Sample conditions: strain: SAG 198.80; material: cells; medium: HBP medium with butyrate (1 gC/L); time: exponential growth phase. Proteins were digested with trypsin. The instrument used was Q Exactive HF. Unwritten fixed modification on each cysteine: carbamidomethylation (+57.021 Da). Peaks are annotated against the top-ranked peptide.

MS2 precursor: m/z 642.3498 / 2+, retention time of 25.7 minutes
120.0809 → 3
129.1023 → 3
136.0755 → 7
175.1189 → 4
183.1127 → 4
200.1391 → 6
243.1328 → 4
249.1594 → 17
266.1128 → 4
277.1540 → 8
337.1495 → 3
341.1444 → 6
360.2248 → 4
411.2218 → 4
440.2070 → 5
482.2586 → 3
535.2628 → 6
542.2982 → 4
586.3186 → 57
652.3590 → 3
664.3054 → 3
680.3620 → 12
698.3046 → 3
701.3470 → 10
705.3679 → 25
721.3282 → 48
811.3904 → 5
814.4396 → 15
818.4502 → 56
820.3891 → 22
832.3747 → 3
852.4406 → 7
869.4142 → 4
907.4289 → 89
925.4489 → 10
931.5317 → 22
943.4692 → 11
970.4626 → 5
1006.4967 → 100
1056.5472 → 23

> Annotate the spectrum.
- y3 +NVK, 360.2248
- y5 +PE, 586.3186
- y6 +D, 701.3470
- y7 +L, 814.4396
- y8 +E, 943.4692
- y9 +L, 1056.5472
- y1-H2O, 129.1023
- y8-H2O, 925.4489
- b6-H2O, 680.3620
- b8-NH3, 907.4289
- a2, 200.1391
- int(PEN), 341.1444

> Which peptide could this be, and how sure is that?
QVLELDPENVK 90%

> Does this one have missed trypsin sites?
The peptide contains none.